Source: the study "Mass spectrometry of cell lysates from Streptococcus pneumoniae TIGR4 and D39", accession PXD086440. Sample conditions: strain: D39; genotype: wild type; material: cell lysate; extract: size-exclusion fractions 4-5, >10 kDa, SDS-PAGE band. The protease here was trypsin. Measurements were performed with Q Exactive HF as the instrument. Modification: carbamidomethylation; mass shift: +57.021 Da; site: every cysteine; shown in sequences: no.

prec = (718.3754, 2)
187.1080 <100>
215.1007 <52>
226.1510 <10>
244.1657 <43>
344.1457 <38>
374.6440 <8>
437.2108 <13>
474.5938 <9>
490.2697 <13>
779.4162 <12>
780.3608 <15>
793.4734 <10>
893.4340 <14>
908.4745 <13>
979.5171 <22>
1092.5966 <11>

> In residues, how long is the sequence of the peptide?
Number of residues: 13.

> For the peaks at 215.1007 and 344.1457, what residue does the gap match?
It works out to 129.0450, which fits glutamate (E) (residue mass 129.0426).

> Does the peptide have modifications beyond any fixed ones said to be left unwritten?
No, there is none to report.

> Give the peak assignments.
[(187.1080, "a2"), (215.1007, "b2"), (244.1657, "y2"), (344.1457, "b3"), (437.2108, "int IADH"), (490.2697, "y9++"), (780.3608, "b7"), (893.4340, "b8"), (908.4745, "y8"), (979.5171, "y9"), (1092.5966, "y10")]

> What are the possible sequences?
DVEIADHLVEAPK [0.99]

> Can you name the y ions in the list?
y2, y8, y9 and y10.

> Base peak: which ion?
The ion a2 accounts for m/z 187.1080: the first 2 residues (DV), charge 1+, minus CO.

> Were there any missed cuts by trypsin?
No.